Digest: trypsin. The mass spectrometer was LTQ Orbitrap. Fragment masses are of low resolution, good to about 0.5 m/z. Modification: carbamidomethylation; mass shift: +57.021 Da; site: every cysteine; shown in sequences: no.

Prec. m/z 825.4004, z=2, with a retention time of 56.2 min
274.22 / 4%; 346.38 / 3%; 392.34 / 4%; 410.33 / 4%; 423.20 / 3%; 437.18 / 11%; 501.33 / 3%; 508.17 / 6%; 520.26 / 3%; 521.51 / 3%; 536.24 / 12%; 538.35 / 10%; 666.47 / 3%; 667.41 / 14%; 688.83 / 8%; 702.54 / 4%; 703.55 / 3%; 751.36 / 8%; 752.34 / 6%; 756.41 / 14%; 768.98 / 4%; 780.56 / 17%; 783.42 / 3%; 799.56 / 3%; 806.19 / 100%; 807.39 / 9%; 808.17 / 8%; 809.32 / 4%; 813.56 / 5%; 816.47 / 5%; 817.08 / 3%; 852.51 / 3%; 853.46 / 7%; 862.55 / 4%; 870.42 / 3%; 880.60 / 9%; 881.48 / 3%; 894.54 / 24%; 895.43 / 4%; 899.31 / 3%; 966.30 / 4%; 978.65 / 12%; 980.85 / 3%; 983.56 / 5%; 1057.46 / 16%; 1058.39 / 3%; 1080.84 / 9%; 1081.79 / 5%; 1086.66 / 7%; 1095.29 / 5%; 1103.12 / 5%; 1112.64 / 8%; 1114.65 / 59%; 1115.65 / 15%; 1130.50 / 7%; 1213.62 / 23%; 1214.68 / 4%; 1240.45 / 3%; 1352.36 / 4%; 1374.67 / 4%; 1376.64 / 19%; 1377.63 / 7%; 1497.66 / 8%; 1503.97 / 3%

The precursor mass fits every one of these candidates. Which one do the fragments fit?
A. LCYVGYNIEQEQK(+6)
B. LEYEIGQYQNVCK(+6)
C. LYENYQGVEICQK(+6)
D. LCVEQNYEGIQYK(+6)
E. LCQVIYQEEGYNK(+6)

A; LCYVGYNIEQEQK(+6). Counting the matched b and y ions gives 20 for A, 5 for B, 4 for C, 5 for D and 7 for E.

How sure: high, 99%
Assigned peaks: y3 410.33 | y4 538.35 | y5 667.41 | y6 780.56 | y7 894.54 | y8 1057.46 | y9 1114.65 | y10 1213.62 | y11 1376.64 | y11^2+ 688.83 | y12^2+ 768.98 | b2 274.22 | b3 437.18 | b4 536.24 | b6 756.41 | b7 870.42 | b8 983.56 | b9 1112.64 | b10 1240.45 | b12 1497.66 | y3-H2O 392.34 | b7-H2O 852.51 | b7-NH3 853.46 | a4 508.17 | precursor-H2O^2+ 816.47 | y7 isotope 895.43 | y8 isotope 1058.39 | y9 isotope 1115.65 | y10 isotope 1214.68 | y11 isotope 1377.63